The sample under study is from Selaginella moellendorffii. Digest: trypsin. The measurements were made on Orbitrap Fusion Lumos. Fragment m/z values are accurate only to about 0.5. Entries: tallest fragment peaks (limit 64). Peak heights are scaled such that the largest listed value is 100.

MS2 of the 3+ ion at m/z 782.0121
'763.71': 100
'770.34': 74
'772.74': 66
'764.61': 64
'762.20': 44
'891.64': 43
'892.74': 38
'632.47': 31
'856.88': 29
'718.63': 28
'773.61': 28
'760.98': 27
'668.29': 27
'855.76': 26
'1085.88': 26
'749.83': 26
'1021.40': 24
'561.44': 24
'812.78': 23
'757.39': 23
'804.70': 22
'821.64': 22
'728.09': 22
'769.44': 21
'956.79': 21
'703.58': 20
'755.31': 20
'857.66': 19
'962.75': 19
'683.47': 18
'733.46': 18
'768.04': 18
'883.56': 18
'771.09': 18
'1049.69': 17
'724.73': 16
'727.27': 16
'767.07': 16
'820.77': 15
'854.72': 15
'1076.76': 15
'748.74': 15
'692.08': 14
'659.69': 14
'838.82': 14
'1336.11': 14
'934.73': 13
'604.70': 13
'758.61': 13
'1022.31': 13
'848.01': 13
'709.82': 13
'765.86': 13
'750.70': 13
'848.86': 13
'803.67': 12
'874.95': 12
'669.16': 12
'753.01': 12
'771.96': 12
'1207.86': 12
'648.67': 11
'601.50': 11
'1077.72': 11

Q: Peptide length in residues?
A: The peptide is 23 residues long.

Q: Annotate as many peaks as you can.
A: {"y4": 561.44, "y5 +A": 632.47, "y6 +A": 703.58, "y7 +T": 804.70, "y8 +S": 891.64, "y9 +A": 962.75, "y10 +S": 1049.69, "y12 +AS": 1207.86, "y12^2+": 604.70, "y15^2+ +SSA": 727.27, "b13^2+": 648.67, "b14^2+ +S": 692.08, "b21^2+": 1021.40, "b22^2+ +E": 1085.88, "b16-H2O^2+ or y16^2+": 762.20, "b7 or b17^2+": 821.64}

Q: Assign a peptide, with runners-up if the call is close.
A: M[Oxidation]KASEEEASSAASSASTAAQEER (0.99)